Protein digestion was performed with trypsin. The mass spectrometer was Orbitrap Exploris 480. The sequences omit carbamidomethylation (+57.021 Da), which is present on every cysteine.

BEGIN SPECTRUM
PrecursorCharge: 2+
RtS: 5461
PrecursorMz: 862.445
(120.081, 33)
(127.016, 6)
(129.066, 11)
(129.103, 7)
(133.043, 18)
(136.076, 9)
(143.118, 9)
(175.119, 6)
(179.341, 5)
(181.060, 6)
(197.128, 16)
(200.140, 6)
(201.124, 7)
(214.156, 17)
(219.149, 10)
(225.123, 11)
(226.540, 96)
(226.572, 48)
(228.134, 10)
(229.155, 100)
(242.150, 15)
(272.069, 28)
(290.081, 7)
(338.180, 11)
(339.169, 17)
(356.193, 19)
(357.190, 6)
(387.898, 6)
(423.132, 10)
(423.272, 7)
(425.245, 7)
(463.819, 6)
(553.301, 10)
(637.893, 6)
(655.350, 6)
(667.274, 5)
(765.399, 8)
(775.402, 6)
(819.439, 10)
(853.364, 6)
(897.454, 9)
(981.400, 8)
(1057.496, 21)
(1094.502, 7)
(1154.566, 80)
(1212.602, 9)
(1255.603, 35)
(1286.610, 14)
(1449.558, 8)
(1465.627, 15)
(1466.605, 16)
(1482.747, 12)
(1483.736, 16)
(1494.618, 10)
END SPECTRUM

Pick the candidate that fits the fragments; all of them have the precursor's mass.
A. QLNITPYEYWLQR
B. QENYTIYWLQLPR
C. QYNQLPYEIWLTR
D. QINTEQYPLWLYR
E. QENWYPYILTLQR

Answer A: QLNITPYEYWLQR.

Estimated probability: 99%
Interpreted peaks: y_1 at 175.119, y_5 at 765.399, y_7 at 1057.496, y_8 at 1154.566, y_9 at 1255.603, y_11 at 1482.747, b_2 at 242.150, b_3 at 356.193, b_2-NH3 at 225.123, b_3-H2O at 338.180, b_3-NH3 at 339.169, b_5-NH3 at 553.301, a_2 at 214.156, Imm-Y at 136.076